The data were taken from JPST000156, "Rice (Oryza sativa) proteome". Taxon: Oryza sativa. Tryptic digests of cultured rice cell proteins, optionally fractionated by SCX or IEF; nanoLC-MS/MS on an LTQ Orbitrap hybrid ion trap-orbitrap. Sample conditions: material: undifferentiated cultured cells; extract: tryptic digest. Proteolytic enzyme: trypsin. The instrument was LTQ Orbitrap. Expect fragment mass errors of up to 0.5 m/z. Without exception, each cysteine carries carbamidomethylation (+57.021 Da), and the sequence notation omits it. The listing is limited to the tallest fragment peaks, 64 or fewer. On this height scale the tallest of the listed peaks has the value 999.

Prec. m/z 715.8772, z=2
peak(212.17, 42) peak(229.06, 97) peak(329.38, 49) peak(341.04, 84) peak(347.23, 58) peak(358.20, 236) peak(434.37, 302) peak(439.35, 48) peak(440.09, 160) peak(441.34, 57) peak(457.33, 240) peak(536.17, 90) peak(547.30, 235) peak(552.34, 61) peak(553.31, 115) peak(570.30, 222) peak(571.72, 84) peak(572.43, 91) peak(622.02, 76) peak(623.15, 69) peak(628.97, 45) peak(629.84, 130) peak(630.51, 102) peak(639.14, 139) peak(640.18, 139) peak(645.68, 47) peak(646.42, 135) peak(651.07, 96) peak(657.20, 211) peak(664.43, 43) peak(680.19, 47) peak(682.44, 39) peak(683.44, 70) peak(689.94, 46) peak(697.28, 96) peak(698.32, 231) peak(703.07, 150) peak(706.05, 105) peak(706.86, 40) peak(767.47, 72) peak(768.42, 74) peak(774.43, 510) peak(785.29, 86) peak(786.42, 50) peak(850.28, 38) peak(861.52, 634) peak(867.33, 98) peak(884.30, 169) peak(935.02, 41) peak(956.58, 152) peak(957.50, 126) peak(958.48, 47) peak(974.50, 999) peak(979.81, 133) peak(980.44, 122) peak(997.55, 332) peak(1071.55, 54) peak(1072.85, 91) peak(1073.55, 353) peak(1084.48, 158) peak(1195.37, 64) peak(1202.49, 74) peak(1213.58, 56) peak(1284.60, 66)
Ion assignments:
347.23,y3 +EAK
434.37,y4 +S
547.30,y5 +I
646.42,y6 +V
774.43,y8 +GA
861.52,y9 +S
974.50,y10 +L
1073.55,y11 +V
1202.49,y12 +E
229.06,b2 +NN
358.20,b3 +E
457.33,b4 +V
570.30,b5 +L
657.20,b6 +S
785.29,b8 +GA
884.30,b9 +V
997.55,b10 +I
1084.48,b11 +S
1213.58,b12 +E
1284.60,b13 +A
956.58,y10-H2O
212.17,b2-NH3
341.04,b3-NH3
439.35,b4-H2O
440.09,b4-NH3
552.34,b5-H2O
553.31,b5-NH3
639.14,b6-H2O
697.28,b7-NH3
767.47,b8-H2O
768.42,b8-NH3
867.33,b9-NH3
980.44,b10-NH3
786.42,b8 iso1
Proposed sequence: NNEVLSGAVISEAK
ID confidence: 99%
Modifications: none
Molecular formula: C60H103N17O23
Cleavages seen: 11 of 13
Protein match: EF-hand domain-containing protein (OsJ_21706, B9FTS9)
Protein's organism: Oryza sativa
Precursor neutral mass: 1429.740 Da
Order not shown by the fragments: G7-A8